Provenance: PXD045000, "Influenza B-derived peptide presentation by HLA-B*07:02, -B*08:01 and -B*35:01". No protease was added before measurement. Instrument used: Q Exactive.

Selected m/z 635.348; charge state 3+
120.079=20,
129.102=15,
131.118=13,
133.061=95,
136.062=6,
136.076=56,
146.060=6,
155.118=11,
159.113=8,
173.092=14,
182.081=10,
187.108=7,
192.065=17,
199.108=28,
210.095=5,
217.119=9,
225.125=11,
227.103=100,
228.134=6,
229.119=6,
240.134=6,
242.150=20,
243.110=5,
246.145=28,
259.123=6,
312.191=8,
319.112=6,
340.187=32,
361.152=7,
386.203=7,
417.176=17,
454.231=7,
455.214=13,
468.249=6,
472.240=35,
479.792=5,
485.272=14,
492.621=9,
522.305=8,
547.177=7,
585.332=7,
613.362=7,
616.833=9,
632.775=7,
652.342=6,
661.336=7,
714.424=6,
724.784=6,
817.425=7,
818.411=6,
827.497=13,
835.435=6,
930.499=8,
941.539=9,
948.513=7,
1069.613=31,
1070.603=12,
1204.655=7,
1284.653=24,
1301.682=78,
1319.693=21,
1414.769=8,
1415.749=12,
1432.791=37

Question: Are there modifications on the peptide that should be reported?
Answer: No modification to report.

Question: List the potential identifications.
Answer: {"VSANLKTLNQYSIPEIN": 0.99}

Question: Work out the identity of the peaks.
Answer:
133.061	y1+
246.145	y2+
472.240	y4+
585.332	y5+
187.108	b2+
485.272	b5+
613.362	b6+
714.424	b7+
827.497	b8+
941.539	b9+
1069.613	b10+
616.833	b11++
1319.693	b12+
1432.791	b13+
228.134	y2-H2O+
229.119	y2-NH3+
454.231	y4-H2O+
455.214	y4-NH3+
240.134	b3-H2O+
468.249	b5-NH3+
1301.682	b12-H2O+
1414.769	b13-H2O+
1415.749	b13-NH3+
159.113	a2+
199.108	int. PE-CO
227.103	int. PE
243.110	int. NQ
340.187	int. IPE
386.203	int. SANL
136.076	Imm-Y